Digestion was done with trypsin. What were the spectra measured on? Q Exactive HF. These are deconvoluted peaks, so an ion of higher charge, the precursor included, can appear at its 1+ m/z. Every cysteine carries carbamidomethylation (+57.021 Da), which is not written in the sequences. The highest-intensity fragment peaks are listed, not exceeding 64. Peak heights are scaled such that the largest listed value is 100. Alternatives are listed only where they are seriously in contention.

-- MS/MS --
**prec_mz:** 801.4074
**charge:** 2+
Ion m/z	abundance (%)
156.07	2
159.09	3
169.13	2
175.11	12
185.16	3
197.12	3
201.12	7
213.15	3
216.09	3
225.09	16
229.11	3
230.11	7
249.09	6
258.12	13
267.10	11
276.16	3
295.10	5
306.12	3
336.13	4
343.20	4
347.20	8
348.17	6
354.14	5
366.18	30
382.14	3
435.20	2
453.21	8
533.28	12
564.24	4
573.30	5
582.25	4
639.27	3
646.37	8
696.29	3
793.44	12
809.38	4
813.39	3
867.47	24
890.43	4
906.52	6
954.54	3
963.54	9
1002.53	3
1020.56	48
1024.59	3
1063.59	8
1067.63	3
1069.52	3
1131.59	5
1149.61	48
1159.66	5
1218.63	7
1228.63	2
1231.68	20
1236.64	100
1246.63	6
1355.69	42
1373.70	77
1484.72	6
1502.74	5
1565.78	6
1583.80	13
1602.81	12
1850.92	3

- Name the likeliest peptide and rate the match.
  {"VEHSEGGLFLWATR": "very strong"}

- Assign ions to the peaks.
  y3 347.20 | y4 533.28 | y5 646.37 | y6 793.44 | y7 906.52 | y8 963.54 | y9 1020.56 | y10 1149.61 | y11 1236.64 | y12 1373.70 | y13 1502.74 | b3 366.18 | b4 453.21 | b5 582.25 | b6 639.27 | b7 696.29 | b8 809.38 | y10-H2O 1131.59 | y11-H2O 1218.63 | y12-H2O 1355.69 | y13-H2O 1484.72 | b3-H2O 348.17 | b4-H2O 435.20 | b5-H2O 564.24 | EHS-H2O internal 336.13 | EHS internal 354.14

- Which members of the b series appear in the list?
  b3, b4, b5, b6, b7 and b8.

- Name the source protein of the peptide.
  LL-diaminopimelate aminotransferase (dapL1, A0ABY3YSN7), residues 295 to 308.